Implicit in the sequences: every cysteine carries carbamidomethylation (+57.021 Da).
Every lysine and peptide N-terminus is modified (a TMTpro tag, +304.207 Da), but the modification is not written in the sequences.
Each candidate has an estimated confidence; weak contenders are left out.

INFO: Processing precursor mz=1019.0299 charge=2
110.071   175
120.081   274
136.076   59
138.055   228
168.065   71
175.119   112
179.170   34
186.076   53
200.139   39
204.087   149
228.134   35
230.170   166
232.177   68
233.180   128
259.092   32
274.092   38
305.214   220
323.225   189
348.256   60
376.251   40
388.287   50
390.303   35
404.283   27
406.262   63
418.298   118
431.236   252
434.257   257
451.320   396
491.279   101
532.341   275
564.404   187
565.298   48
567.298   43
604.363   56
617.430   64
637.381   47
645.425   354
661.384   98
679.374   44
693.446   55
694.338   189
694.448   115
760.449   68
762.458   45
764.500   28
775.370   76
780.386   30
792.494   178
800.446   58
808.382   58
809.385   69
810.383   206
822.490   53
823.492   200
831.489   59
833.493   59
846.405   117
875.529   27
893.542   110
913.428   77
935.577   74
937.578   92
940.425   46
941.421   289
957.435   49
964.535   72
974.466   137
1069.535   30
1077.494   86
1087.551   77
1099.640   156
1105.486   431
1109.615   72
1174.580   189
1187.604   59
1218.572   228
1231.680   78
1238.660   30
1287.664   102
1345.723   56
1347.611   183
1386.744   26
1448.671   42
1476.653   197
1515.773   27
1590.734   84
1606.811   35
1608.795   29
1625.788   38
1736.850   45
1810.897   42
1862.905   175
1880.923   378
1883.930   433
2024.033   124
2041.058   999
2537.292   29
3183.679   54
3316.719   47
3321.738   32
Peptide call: EMENMYIEELK (prob. 90%)
PTMs: only the fixed ones
Formula: C77[13C]14H147N15[15N]4O28S2
Explained intensity: 14%
Cleavages seen: 9 of 10
Measured neutral mass: 2036.045 Da
Peak identities:
| m/z | ion |
|---|---|
| 136.076 | imm Y |
| 305.214 | cleaved tag |
| 406.262 | a1 |
| 434.257 | b1 |
| 451.320 | y1 |
| 564.404 | y2 |
| 565.298 | b2 |
| 693.446 | y3 |
| 694.338 | b3 |
| 780.386 | a4 |
| 808.382 | b4 |
| 822.490 | y4 |
| 935.577 | y5 |

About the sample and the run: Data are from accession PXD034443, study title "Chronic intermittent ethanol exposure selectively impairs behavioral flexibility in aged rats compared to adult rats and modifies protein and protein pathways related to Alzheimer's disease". Sample origin: Rattus norvegicus. Sample details: material: hippocampus; time: aged (70 weeks old at start); tmt mix: ethanol gavage and water gavage rats; fraction: 17. Digestion was done with trypsin. Spectra from Q Exactive HF.